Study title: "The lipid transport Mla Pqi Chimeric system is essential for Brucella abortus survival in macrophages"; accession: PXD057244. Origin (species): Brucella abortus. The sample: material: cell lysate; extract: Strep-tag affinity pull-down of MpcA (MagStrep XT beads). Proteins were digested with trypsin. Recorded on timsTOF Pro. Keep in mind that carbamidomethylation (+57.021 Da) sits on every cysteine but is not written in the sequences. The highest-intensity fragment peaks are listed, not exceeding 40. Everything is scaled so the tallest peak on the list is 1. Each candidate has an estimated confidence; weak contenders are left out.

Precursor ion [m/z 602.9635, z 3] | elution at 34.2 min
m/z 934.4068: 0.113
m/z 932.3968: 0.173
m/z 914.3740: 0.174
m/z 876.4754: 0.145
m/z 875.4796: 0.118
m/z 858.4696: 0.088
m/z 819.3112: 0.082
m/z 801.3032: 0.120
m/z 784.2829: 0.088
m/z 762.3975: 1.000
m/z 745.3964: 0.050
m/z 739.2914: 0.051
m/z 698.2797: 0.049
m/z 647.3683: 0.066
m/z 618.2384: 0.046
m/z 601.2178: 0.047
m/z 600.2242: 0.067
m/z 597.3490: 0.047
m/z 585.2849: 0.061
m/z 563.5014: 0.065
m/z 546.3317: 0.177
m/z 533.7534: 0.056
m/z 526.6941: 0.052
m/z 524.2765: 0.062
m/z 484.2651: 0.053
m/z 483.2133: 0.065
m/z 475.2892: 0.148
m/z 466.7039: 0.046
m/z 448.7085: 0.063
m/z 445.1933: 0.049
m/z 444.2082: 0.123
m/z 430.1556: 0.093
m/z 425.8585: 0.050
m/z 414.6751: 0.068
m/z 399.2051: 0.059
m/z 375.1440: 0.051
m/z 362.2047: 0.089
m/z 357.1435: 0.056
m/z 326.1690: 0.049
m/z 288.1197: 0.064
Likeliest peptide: GDTNTESNLIDTAITNK (confident)
Modified residues: none | Calculated monoisotopic mass: 1805.8643 Da | Precursor error: +2.4 ppm | Intensity explained: 63% | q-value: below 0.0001 | Protein's organism: Brucella abortus | Order taken from the database: G1-E6, S7-N8, T15-K17
Fragment matches:
- 362.2047: y3
- 475.2892: y4
- 546.3317: y5
- 647.3683: y6
- 762.3975: y7
- 875.4796: y8
- 618.2384: b6
- 819.3112: b8
- 932.3968: b9
- 858.4696: y8-NH3
- 600.2242: b6-H2O
- 601.2178: b6-NH3
- 801.3032: b8-H2O
- 914.3740: b9-H2O
- 288.1197: internal DTA
- 444.2082: internal ESNL